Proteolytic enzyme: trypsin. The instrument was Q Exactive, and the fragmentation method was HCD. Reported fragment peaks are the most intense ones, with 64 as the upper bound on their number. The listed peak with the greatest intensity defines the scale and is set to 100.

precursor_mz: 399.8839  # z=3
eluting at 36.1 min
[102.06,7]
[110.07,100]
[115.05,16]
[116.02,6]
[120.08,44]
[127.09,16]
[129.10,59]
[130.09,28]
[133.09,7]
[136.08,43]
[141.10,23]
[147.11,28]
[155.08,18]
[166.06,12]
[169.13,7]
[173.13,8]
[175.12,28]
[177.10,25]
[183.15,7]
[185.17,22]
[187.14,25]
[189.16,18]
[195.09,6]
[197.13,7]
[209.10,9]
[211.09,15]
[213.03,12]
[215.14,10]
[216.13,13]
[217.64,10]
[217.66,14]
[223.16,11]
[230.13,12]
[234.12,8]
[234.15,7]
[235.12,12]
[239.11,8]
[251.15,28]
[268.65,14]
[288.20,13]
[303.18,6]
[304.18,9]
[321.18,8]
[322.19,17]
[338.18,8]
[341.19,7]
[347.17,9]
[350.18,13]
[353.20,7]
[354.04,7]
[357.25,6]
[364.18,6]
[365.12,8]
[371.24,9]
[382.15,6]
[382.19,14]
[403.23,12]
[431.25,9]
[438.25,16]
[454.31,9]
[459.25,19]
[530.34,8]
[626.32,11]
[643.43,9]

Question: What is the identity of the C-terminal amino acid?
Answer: K, lysine.

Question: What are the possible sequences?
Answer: HLAHIASFSSK
Confidence: 99%
Close rivals: nothing close

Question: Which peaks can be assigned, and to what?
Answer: 110.07: immonium H; 120.08: immonium F; 129.10: y1-18; 130.09: y1-17; 147.11: y1; 223.16: a2; 230.13: b4^2; 234.15: y2; 251.15: b2; 304.18: b3-18; 321.18: y3; 322.19: b3; 431.25: a4; 459.25: b4; 626.32: y6

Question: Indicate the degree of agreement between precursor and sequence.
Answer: Using the theoretical m/z of 399.8840, one obtains an error of -0.3 ppm.